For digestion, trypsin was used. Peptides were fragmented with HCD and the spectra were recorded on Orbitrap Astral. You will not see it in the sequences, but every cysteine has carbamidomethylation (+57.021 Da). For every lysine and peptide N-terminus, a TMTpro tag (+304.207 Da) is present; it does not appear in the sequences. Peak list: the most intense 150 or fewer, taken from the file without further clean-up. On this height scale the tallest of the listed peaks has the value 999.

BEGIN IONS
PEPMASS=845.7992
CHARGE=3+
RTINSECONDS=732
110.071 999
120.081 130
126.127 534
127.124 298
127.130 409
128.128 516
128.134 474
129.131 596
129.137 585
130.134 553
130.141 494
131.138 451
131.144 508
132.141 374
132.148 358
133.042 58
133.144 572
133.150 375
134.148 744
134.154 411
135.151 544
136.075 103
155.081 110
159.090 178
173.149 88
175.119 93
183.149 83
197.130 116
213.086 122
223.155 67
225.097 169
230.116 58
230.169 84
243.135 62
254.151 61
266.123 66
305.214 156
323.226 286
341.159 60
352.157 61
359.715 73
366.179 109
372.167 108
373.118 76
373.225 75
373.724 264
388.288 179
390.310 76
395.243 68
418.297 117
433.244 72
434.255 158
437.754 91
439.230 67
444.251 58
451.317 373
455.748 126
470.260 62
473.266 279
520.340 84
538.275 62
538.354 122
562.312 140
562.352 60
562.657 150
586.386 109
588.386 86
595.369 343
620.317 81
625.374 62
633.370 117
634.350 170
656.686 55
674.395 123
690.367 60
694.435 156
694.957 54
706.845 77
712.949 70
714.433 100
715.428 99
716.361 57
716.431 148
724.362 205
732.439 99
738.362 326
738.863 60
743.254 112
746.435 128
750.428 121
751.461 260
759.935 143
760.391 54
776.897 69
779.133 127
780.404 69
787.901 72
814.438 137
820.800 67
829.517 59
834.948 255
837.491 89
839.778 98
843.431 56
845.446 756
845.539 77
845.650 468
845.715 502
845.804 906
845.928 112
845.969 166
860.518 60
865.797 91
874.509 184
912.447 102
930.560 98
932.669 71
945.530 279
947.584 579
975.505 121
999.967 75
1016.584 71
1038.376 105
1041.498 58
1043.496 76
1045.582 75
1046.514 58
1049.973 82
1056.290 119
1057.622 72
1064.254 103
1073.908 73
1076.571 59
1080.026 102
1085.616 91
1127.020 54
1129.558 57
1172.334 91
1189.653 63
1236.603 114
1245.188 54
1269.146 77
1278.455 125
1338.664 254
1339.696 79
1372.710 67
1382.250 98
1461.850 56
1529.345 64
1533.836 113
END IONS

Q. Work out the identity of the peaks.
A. 451.317 -> y1, 538.354 -> y2, 595.369 -> y3, 694.435 -> y4, 751.461 -> y5, 947.584 -> y7, 434.255 -> b1, 562.312 -> b2, 746.435 -> b4, 945.530 -> b6, 1076.571 -> b7, 1338.664 -> b9, 738.362 -> b10++, 843.431 -> b12++, 520.340 -> y2-H2O, 930.560 -> y7-NH3, 254.151 -> int PVG, 366.179 -> int DHI, 110.071 -> immonium H, 120.081 -> immonium F, 305.214 -> whole tag, 126.127 -> tag reporter, 127.124 -> tag reporter, 127.130 -> tag reporter, 128.128 -> tag reporter, 128.134 -> tag reporter, 129.131 -> tag reporter, 129.137 -> tag reporter, 130.134 -> tag reporter, 130.141 -> tag reporter, 131.138 -> tag reporter, 131.144 -> tag reporter, 132.141 -> tag reporter, 132.148 -> tag reporter, 133.144 -> tag reporter, 133.150 -> tag reporter, 134.148 -> tag reporter, 134.154 -> tag reporter, 135.151 -> tag reporter, 738.863 -> b10++ isotope

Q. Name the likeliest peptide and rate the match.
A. EQLAQAMFDHIPVGVGSK, secure, 99%

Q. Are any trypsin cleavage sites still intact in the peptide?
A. No missed cleavages.

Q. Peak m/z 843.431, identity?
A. For m/z 843.431, the assignment is b12++: the first 12 residues (EQLAQAMFDHIP), charge 2+.

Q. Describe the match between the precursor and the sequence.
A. theoretical_mz=845.8010; error=-2.1 ppm.